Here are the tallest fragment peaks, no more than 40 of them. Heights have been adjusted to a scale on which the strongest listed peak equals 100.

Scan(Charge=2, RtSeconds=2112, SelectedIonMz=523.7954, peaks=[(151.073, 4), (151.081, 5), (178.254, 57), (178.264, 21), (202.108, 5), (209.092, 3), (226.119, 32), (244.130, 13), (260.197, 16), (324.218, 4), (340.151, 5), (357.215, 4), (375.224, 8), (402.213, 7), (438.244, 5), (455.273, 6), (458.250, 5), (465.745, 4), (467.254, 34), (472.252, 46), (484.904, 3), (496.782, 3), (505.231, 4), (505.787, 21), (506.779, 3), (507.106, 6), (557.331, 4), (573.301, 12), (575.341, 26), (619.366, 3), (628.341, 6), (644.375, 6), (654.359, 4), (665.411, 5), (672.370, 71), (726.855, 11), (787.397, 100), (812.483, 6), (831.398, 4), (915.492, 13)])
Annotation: b7 (787.397), b6 (672.370), b4 (472.252), y5 (575.341), y2 (260.197), b8 (915.492), DK internal (244.130), b5 (573.301), y3 (375.224), a6 (644.375), b8(2+) (458.250), b6-H2O (654.359), y5-H2O (557.331), y3-H2O (357.215)
Suggested sequence: RLSDTVDKL
Match confidence: near certain, 99%
Modified residues: none; Chemical formula: C44H79N13O16; Calculated monoisotopic mass: 1045.5768 Da; Error: -0.5 ppm; Matched intensity: 55%; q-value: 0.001; Measured neutral mass: 1045.576 Da; Order taken from the database: R1-D4

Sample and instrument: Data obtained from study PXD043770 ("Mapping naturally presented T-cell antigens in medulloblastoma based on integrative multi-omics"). Organism(s): Homo sapiens. Recorded for this sample: material: brain tumor tissue; clinical group: medulloblastoma; extract: HLA class I immunoprecipitation (W6/32). Undigested sample; no protease applied. Peptides were fragmented with CID and the spectra were recorded on Orbitrap Fusion Lumos.